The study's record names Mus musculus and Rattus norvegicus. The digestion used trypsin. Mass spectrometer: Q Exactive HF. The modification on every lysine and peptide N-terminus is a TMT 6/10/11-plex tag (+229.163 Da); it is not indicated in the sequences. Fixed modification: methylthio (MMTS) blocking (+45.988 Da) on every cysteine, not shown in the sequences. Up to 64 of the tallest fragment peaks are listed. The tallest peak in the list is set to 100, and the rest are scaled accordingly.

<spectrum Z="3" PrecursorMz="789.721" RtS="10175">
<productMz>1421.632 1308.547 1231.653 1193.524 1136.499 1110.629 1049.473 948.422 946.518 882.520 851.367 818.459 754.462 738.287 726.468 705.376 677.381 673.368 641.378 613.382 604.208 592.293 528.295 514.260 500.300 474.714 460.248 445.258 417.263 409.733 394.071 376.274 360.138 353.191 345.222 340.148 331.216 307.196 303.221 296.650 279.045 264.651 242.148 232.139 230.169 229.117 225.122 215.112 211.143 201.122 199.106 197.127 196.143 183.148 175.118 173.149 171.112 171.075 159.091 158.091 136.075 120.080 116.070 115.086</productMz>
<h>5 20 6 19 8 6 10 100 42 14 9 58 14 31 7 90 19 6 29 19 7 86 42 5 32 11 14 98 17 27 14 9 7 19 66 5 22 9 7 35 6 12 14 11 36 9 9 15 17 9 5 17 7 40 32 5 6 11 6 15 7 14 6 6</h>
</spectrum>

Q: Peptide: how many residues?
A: Its length is 19 residues.

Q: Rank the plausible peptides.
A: TNM(ox)LLQLDGSTPICEDIGR
Chance of being right: 0.99

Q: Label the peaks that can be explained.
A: y_1 = 175.118, y_2 = 232.139, y_3 = 345.222, y_4 = 460.248, y_6 = 738.287, y_7 = 851.367, y_8 = 948.422, y_8^2 = 474.714, y_9 = 1049.473, y_10 = 1136.499, y_11 = 1193.524, y_12 = 1308.547, y_13 = 1421.632, b_1 = 331.216, b_2 = 445.258, b_3 = 592.293, b_4 = 705.376, b_5 = 818.459, b_6 = 946.518, b_9 = 1231.653, y_1-NH3 = 158.091, y_2-NH3 = 215.112, b_3-CH4SO = 528.295, b_4-CH4SO = 641.378, b_5-CH4SO = 754.462, b_6-CH4SO = 882.520, b_8-CH4SO = 1110.629, a_1 = 303.221, a_2 = 417.263, a_4 = 677.381, int IG = 171.112, int PI-CO = 183.148, int TP = 199.106, int LD-CO = 201.122, int PI = 211.143, int LD = 229.117, int LQ = 242.148, int CE = 279.045, int PIC = 360.138, int CED = 394.071, int PICED = 604.208, cleaved tag = 230.169